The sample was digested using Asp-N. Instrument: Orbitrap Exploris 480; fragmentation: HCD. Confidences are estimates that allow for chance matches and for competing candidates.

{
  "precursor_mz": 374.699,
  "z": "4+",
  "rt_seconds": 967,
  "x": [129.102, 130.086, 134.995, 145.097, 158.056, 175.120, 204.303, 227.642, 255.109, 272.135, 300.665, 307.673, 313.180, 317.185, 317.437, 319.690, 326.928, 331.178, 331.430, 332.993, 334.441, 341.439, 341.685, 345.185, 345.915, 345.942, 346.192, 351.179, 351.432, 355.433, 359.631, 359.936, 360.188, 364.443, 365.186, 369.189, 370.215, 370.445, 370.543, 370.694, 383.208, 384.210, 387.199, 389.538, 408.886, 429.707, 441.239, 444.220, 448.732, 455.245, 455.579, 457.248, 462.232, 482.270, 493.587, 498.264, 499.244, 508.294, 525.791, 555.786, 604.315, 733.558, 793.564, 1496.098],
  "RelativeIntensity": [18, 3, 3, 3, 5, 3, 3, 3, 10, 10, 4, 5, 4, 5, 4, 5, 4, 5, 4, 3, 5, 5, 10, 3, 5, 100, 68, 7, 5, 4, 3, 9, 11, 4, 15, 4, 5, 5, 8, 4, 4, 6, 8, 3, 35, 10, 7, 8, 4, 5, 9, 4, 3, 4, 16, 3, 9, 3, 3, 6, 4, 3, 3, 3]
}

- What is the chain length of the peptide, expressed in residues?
  Peptide length = 12 residues.

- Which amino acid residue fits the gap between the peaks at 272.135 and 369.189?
  It works out to 97.054, which fits proline (P) (residue mass 97.053).

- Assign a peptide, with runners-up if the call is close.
  DRPIREERGPRD - firm

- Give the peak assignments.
  387.199: y3 +PRD
444.220: y4 +G
300.665: y5 2+ +R
365.186: y6 2+ +E
429.707: y7 2+ +E
408.886: y10 3+ +PIR
345.942: y11 4+ +R
272.135: b2 +DR
369.189: b3 +P
482.270: b4 +I
319.690: b5 2+ +R
384.210: b6 2+ +E
448.732: b7 2+ +E
499.244: y8-NH3 2+
555.786: y9-NH3 2+
604.315: y10-NH3 2+
255.109: b2-NH3
351.179: b3-H2O
370.445: precursor-NH3 4+
346.192: y11 4+ iso1
370.694: precursor-NH3 4+ iso1